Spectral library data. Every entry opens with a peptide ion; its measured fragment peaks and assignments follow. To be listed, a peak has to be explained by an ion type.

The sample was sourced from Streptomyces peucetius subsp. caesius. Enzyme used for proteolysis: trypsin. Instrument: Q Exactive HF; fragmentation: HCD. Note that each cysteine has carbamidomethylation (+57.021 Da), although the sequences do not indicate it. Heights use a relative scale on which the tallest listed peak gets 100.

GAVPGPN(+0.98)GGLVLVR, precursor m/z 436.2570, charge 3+
MZ=101.071|INT=29 a2
MZ=129.066|INT=28 b2
MZ=158.093|INT=19 y1-NH3
MZ=175.120|INT=93 y1
MZ=228.134|INT=25 b3
MZ=270.109|INT=16 internal GPN(+0.98)
MZ=274.188|INT=52 y2
MZ=367.164|INT=32 internal PGPN(+0.98)
MZ=387.272|INT=92 y3
MZ=463.277|INT=75 y9 2+
MZ=486.341|INT=78 y4
MZ=594.291|INT=19 b7
MZ=713.468|INT=64 y7
MZ=828.498|INT=100 y8
MZ=982.566|INT=21 y10
Reliability: near certain

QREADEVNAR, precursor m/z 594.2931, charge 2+
MZ=84.045|INT=4 imm(E-H2O)
MZ=101.071|INT=4 a1
MZ=102.055|INT=5 imm(E)
MZ=112.087|INT=8 imm(R-NH3)
MZ=158.092|INT=15 y1-NH3
MZ=175.119|INT=46 y1
MZ=229.130|INT=4 y2-NH3
MZ=246.157|INT=8 y2
MZ=267.157|INT=5 b2-H2O
MZ=268.140|INT=17 b2-NH3
MZ=285.167|INT=11 b2
MZ=343.171|INT=9 y3-NH3
MZ=360.200|INT=8 y3
MZ=459.268|INT=23 y4
MZ=530.259|INT=5 y9 2+
MZ=582.260|INT=10 b5-H2O
MZ=583.250|INT=6 b5-NH3
MZ=585.287|INT=100 precursor-H2O 2+
MZ=588.310|INT=53 y5
MZ=600.273|INT=33 b5
MZ=703.339|INT=14 y6
MZ=729.316|INT=20 b6
MZ=774.375|INT=17 y7
MZ=828.385|INT=9 b7
MZ=885.402|INT=5 y8-H2O
MZ=903.418|INT=25 y8
MZ=942.429|INT=7 b8
MZ=985.472|INT=6 a9
MZ=1013.467|INT=9 b9
Reliability: near certain